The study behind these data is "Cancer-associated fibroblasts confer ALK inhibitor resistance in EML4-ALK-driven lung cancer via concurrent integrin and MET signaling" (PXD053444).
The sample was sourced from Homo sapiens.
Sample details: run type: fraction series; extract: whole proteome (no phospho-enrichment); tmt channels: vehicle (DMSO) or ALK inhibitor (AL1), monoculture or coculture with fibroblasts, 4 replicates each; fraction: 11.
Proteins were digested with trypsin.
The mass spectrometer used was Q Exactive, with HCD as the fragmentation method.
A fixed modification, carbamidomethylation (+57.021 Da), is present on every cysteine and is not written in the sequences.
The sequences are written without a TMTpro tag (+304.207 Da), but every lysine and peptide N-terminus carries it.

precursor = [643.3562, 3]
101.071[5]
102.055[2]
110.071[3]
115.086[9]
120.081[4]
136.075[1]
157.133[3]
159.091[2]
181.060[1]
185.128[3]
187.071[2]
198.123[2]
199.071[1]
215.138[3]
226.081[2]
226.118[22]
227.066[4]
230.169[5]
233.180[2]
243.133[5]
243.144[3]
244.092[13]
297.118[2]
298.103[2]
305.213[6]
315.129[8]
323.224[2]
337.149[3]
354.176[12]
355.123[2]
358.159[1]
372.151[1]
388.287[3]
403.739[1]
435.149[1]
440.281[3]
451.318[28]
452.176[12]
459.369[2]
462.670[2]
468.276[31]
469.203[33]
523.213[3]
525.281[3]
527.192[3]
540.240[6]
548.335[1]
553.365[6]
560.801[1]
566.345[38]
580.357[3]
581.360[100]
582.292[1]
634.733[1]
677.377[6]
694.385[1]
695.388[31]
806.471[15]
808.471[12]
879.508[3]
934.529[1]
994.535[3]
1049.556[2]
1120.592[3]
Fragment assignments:
451.318	y1
566.345	y2
695.388	y3
808.471	y4
879.508	y5
994.535	y6
468.276	b1
581.360	b2
806.471	b4
934.529	b5
1049.556	b6
1120.592	b7
548.335	y2-H2O
677.377	y3-H2O
440.281	a1
553.365	a2
157.133	internal AL-CO
185.128	internal AL
187.071	internal DA
198.123	internal PQ-CO
215.138	internal LE-CO
226.118	internal PQ
243.133	internal LE
244.092	internal QD
315.129	internal QDA
354.176	internal PQQ
358.159	internal LED
372.151	internal QQD
469.203	internal PQQD
540.240	internal PQQDA
101.071	imm Q
102.055	imm E
136.075	imm Y
305.213	whole tag
What it could be:
1. YIPQQDALEDK, probability 99%
PTMs: only the fixed ones | Formula: C74[13C]14H140N16[15N]4O27 | Intensity explained: 83% | Cleavages seen: 9 of 10 | From protein: FERM, ARHGEF and pleckstrin domain-containing protein 1 (FARP1, Q9Y4F1) | Neutral mass: 1927.047 Da